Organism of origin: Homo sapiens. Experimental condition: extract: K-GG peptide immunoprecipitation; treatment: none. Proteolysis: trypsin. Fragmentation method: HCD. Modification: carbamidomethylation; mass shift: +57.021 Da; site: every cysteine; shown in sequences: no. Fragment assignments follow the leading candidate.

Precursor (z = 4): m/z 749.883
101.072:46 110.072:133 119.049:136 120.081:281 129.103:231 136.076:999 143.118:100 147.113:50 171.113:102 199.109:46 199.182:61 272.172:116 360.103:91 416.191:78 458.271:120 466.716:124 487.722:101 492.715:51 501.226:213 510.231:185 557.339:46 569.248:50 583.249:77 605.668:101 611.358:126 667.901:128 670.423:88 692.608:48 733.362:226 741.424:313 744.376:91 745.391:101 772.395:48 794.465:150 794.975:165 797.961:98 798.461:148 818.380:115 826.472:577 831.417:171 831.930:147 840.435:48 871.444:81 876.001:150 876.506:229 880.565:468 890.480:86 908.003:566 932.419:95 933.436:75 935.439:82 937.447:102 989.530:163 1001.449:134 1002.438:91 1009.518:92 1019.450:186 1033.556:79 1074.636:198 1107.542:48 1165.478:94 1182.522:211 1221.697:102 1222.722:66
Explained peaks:
| m/z | ion |
|---|---|
| 272.172 | y2 |
| 458.271 | y4 |
| 557.339 | y5 |
| 670.423 | y6 |
| 880.565 | y8 |
| 1074.636 | y10 |
| 1221.697 | y11 |
| 611.358 | y11++ |
| 667.901 | y12++ |
| 741.424 | y13++ |
| 797.961 | y14++ |
| 826.472 | y15++ |
| 908.003 | y16++ |
| 605.668 | y16+++ |
| 989.530 | y17++ |
| 199.109 | b2 |
| 818.380 | b7 |
| 932.419 | b8 |
| 466.716 | b8++ |
| 1019.450 | b9 |
| 510.231 | b9++ |
| 1182.522 | b10 |
| 876.001 | y16-CH4SO++ |
| 1001.449 | b9-H2O |
| 1002.438 | b9-NH3 |
| 501.226 | b9-H2O++ |
| 1165.478 | b10-NH3 |
| 583.249 | b10-NH3++ |
| 171.113 | a2 |
| 745.391 | prec-H2O++++ |
| 110.072 | immonium H |
| 120.081 | immonium F |
| 136.076 | immonium Y |
| 798.461 | y14++ isotope |
| 876.506 | y16-CH4SO++ isotope |
Candidates, best first:
#1 TPARDYNNSYYGLM[Oxidation]LFGHPLLVSVPR, probability 99%
Mods: oxidation on M14 | Formula: C137H206N36O38S | Source protein: Ubiquitin carboxyl-terminal hydrolase 11 (USP11, P51784) | Position in protein: 598-623 | Protein's organism: Homo sapiens | Residues the ladder does not order: T1-P2, A3-N7, G17-H18, P19-L20, S23-V24, P25-R26